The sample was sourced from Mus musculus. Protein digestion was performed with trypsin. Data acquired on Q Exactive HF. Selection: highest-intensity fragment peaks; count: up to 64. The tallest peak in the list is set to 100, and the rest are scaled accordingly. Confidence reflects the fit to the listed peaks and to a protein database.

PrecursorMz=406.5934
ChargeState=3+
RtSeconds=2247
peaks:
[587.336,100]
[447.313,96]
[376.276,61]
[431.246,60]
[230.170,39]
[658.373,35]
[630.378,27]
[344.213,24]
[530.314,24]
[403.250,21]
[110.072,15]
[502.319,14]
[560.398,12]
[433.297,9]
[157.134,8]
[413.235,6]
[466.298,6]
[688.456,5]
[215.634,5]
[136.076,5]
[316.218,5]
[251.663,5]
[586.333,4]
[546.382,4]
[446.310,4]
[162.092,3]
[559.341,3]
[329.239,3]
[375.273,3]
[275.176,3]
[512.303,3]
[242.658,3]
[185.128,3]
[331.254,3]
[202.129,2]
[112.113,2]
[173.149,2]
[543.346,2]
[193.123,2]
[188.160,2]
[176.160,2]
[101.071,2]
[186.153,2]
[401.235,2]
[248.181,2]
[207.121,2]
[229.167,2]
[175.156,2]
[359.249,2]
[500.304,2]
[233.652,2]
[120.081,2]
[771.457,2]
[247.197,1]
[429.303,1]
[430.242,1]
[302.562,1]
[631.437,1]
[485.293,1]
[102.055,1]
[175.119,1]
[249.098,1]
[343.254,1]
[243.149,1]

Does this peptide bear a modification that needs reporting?
Affirmative: a TMT 6/10/11-plex tag on the N-terminus and a TMT 6/10/11-plex tag on K7.

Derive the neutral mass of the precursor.
The neutral mass is 1216.758 Da, from (m/z − 1.00728) × 3.

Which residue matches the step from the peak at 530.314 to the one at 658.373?
The gap is 128.059, which matches glutamine (Q), residue mass 128.059.

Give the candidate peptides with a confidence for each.
- [+229.1629]-TAQQIAK[+229.1629] (90%)

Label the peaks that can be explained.
y2	447.31
y1	376.28
whole tag	230.17
b4	658.37
a4	630.38
b3	530.31
a3	502.32
y3	560.40
y4	688.46
b3-H2O	512.30
imm Q	101.07
y1-NH3	359.25
b5	771.46
y2-H2O	429.30

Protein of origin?
RNA-binding protein 5 (Rbm5, Q91YE7), residues 536 to 542 (other genes whose proteins hold it: 1).

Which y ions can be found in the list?
y1, y2, y3 and y4.

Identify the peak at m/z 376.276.
The peak at m/z 376.276 is y1: the last residue (K), charge 1+.